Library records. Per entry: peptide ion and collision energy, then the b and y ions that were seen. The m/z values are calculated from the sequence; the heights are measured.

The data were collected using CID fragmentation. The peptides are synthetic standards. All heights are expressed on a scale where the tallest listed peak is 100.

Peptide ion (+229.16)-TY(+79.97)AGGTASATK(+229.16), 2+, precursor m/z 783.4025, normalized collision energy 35
m/z: 331.218, relInt: 20, ion: b1
m/z: 376.276, relInt: 90, ion: y1
m/z: 404.242, relInt: 3, ion: y6^2+
m/z: 432.753, relInt: 3, ion: y7^2+
m/z: 461.264, relInt: 3, ion: y8^2+
m/z: 477.323, relInt: 72, ion: y2
m/z: 496.782, relInt: 5, ion: y9^2+
m/z: 548.361, relInt: 49, ion: y3
m/z: 574.248, relInt: 28, ion: b2
m/z: 618.297, relInt: 30, ion: y10^2+
m/z: 635.393, relInt: 82, ion: y4
m/z: 645.285, relInt: 60, ion: b3
m/z: 702.306, relInt: 67, ion: b4
m/z: 706.430, relInt: 100, ion: y5
m/z: 759.328, relInt: 49, ion: b5
m/z: 807.477, relInt: 39, ion: y6
m/z: 860.375, relInt: 9, ion: b6
m/z: 864.499, relInt: 52, ion: y7
m/z: 921.520, relInt: 63, ion: y8
m/z: 931.412, relInt: 17, ion: b7
m/z: 992.557, relInt: 47, ion: y9
m/z: 1018.444, relInt: 12, ion: b8
m/z: 1089.482, relInt: 12, ion: b9
m/z: 1190.529, relInt: 18, ion: b10
m/z: 1235.587, relInt: 27, ion: y10

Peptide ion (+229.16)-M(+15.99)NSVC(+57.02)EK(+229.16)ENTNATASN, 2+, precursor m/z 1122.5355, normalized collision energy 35
m/z: 377.206, relInt: 3, ion: b1
m/z: 491.249, relInt: 3, ion: b2
m/z: 577.258, relInt: 1, ion: y6
m/z: 578.281, relInt: 6, ion: b3
m/z: 677.349, relInt: 9, ion: b4
m/z: 678.305, relInt: 6, ion: y7
m/z: 726.865, relInt: 9, ion: b8^2+
m/z: 783.886, relInt: 9, ion: b9^2+
m/z: 784.365, relInt: 3, ion: y12^2+
m/z: 792.348, relInt: 5, ion: y8
m/z: 833.899, relInt: 2, ion: y13^2+
m/z: 834.410, relInt: 13, ion: b10^2+
m/z: 837.380, relInt: 6, ion: b5
m/z: 877.415, relInt: 1, ion: y14^2+
m/z: 891.432, relInt: 40, ion: b11^2+
m/z: 921.391, relInt: 1, ion: y9
m/z: 926.950, relInt: 38, ion: b12^2+
m/z: 934.436, relInt: 1, ion: y15^2+
m/z: 966.422, relInt: 20, ion: b6
m/z: 977.474, relInt: 80, ion: b13^2+
m/z: 1012.993, relInt: 92, ion: b14^2+
m/z: 1056.509, relInt: 100, ion: b15^2+
m/z: 1278.649, relInt: 24, ion: y10
m/z: 1323.680, relInt: 8, ion: b7
m/z: 1407.691, relInt: 4, ion: y11
m/z: 1452.723, relInt: 17, ion: b8
m/z: 1566.766, relInt: 8, ion: b9
m/z: 1567.722, relInt: 18, ion: y12
m/z: 1666.790, relInt: 4, ion: y13
m/z: 1667.813, relInt: 6, ion: b10
m/z: 1753.822, relInt: 5, ion: y14
m/z: 1781.856, relInt: 2, ion: b11
m/z: 1852.893, relInt: 2, ion: b12
m/z: 1867.865, relInt: 6, ion: y15

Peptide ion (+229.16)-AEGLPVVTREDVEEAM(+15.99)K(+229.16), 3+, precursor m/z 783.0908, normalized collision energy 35
m/z: 600.355, relInt: 22, ion: b4
m/z: 698.885, relInt: 100, ion: b11^2+
m/z: 812.941, relInt: 22, ion: b13^2+
m/z: 874.458, relInt: 11, ion: y13^2+
m/z: 877.462, relInt: 22, ion: b14^2+
m/z: 951.502, relInt: 22, ion: y6
m/z: 959.511, relInt: 11, ion: y15^2+

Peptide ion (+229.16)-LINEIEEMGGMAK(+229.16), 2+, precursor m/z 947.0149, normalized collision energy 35
m/z: 343.254, relInt: 43, ion: b1
m/z: 376.276, relInt: 56, ion: y1
m/z: 412.222, relInt: 1, ion: y6^2+
m/z: 447.313, relInt: 28, ion: y2
m/z: 456.338, relInt: 38, ion: b2
m/z: 476.743, relInt: 2, ion: y7^2+
m/z: 541.265, relInt: 3, ion: y8^2+
m/z: 570.381, relInt: 32, ion: b3
m/z: 578.353, relInt: 13, ion: y3
m/z: 635.375, relInt: 29, ion: y4
m/z: 662.328, relInt: 1, ion: y10^2+
m/z: 692.396, relInt: 80, ion: y5
m/z: 699.424, relInt: 100, ion: b4
m/z: 719.349, relInt: 5, ion: y11^2+
m/z: 775.891, relInt: 4, ion: y12^2+
m/z: 812.508, relInt: 66, ion: b5
m/z: 823.437, relInt: 77, ion: y6
m/z: 941.551, relInt: 8, ion: b6
m/z: 952.479, relInt: 20, ion: y7
m/z: 1070.593, relInt: 70, ion: b7
m/z: 1081.522, relInt: 69, ion: y8
m/z: 1194.606, relInt: 52, ion: y9
m/z: 1201.634, relInt: 42, ion: b8
m/z: 1258.655, relInt: 21, ion: b9
m/z: 1315.677, relInt: 15, ion: b10
m/z: 1323.649, relInt: 20, ion: y10
m/z: 1437.692, relInt: 59, ion: y11
m/z: 1446.717, relInt: 18, ion: b11
m/z: 1517.754, relInt: 37, ion: b12
m/z: 1550.776, relInt: 44, ion: y12

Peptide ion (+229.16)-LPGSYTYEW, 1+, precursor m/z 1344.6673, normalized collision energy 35
m/z: 497.203, relInt: 2, ion: y3
m/z: 584.361, relInt: 5, ion: b4
m/z: 747.424, relInt: 13, ion: b5
m/z: 848.472, relInt: 18, ion: b6
m/z: 1002.420, relInt: 100, ion: y8
m/z: 1011.535, relInt: 23, ion: b7
m/z: 1140.578, relInt: 81, ion: b8

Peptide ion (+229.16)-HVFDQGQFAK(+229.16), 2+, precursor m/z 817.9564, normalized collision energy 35
m/z: 367.229, relInt: 23, ion: b1
m/z: 376.276, relInt: 29, ion: y1
m/z: 447.313, relInt: 9, ion: y2
m/z: 466.298, relInt: 23, ion: b2
m/z: 521.269, relInt: 2, ion: b7^2+
m/z: 585.311, relInt: 2, ion: y8^2+
m/z: 594.381, relInt: 12, ion: y3
m/z: 613.366, relInt: 13, ion: b3
m/z: 630.322, relInt: 3, ion: b9^2+
m/z: 722.440, relInt: 9, ion: y4
m/z: 728.393, relInt: 100, ion: b4
m/z: 779.461, relInt: 23, ion: y5
m/z: 856.451, relInt: 15, ion: b5
m/z: 907.520, relInt: 75, ion: y6
m/z: 913.473, relInt: 6, ion: b6
m/z: 1022.547, relInt: 17, ion: y7
m/z: 1041.531, relInt: 8, ion: b7
m/z: 1169.615, relInt: 44, ion: y8
m/z: 1188.600, relInt: 8, ion: b8
m/z: 1259.637, relInt: 12, ion: b9
m/z: 1268.684, relInt: 29, ion: y9

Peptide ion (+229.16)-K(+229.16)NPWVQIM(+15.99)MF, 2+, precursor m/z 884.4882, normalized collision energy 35
m/z: 444.162, relInt: 5, ion: y3
m/z: 542.339, relInt: 11, ion: b5^2+
m/z: 557.246, relInt: 2, ion: y4
m/z: 587.428, relInt: 10, ion: b1
m/z: 606.369, relInt: 65, ion: b6^2+
m/z: 662.911, relInt: 74, ion: b7^2+
m/z: 685.305, relInt: 2, ion: y5
m/z: 701.471, relInt: 19, ion: b2
m/z: 736.428, relInt: 100, ion: b8^2+
m/z: 784.373, relInt: 2, ion: y6
m/z: 798.524, relInt: 2, ion: b3
m/z: 801.949, relInt: 47, ion: b9^2+
m/z: 984.603, relInt: 11, ion: b4
m/z: 1067.505, relInt: 6, ion: y8
m/z: 1083.672, relInt: 35, ion: b5
m/z: 1181.548, relInt: 2, ion: y9
m/z: 1211.730, relInt: 16, ion: b6
m/z: 1324.814, relInt: 13, ion: b7

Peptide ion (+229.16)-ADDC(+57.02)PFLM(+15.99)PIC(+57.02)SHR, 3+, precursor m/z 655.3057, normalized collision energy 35
m/z: 312.178, relInt: 1, ion: y2
m/z: 385.192, relInt: 19, ion: y6^2+
m/z: 399.210, relInt: 4, ion: y3
m/z: 416.234, relInt: 2, ion: b2
m/z: 458.710, relInt: 12, ion: y7^2+
m/z: 515.252, relInt: 6, ion: y8^2+
m/z: 531.261, relInt: 11, ion: b3
m/z: 559.241, relInt: 13, ion: y4
m/z: 588.786, relInt: 1, ion: y9^2+
m/z: 637.313, relInt: 19, ion: y10^2+
m/z: 672.325, relInt: 4, ion: y5
m/z: 691.292, relInt: 39, ion: b4
m/z: 717.328, relInt: 12, ion: y11^2+
m/z: 769.377, relInt: 100, ion: y6
m/z: 774.841, relInt: 3, ion: y12^2+
m/z: 788.345, relInt: 2, ion: b5
m/z: 895.399, relInt: 7, ion: b13^2+
m/z: 916.413, relInt: 29, ion: y7
m/z: 935.413, relInt: 40, ion: b6
m/z: 1029.497, relInt: 7, ion: y8
m/z: 1048.497, relInt: 13, ion: b7
m/z: 1195.532, relInt: 9, ion: b8